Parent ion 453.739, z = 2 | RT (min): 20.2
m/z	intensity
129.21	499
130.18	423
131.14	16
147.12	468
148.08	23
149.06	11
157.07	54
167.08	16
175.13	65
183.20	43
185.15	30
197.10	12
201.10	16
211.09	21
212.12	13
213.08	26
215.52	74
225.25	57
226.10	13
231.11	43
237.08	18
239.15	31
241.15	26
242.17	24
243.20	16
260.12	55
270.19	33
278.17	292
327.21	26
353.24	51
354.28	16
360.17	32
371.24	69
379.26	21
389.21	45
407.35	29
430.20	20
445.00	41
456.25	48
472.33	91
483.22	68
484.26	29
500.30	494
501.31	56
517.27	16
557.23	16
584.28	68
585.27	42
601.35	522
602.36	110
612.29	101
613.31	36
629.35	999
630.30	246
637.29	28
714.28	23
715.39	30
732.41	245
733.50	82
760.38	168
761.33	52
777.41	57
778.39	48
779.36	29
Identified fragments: y1 +K (147.12), y2 +M (278.17), y3 +E (407.35), y5 +TE (637.29), b2 +RI (270.19), b3 +T (371.24), b4 +E (500.30), b5 +E (629.35), b6 +M (760.38), y3-H2O (389.21), b3-H2O (353.24), b4-NH3 (483.22), b5-NH3 (612.29), a1 (129.21), a4 (472.33), a5 (601.35), y6-H2O or a6 (732.41), b4-NH3 isotope (484.26), b4 isotope (501.31), b5-NH3 isotope (613.31), b5 isotope (630.30), b6 isotope (761.33)
Match: RITEEMK
Confidence: very strong
Mods: none; Formula: C37H67N11O13S; Calculated monoisotopic mass: 905.4641 Da; Matched intensity: 71%; Bond coverage: 5 of 6; Order not fixed by the main ion series: R1-I2

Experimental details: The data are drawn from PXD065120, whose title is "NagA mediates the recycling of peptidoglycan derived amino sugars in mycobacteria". The sample under study is from Mycolicibacterium smegmatis. Experimental condition: material: whole cells; medium: Middlebrook 7H9; time: mid-exponential phase (OD600 0.8); genotype: wild type. Digestion was done with trypsin. Acquisition was done on Orbitrap Fusion. MS2 resolution: low (0.5 m/z tolerance).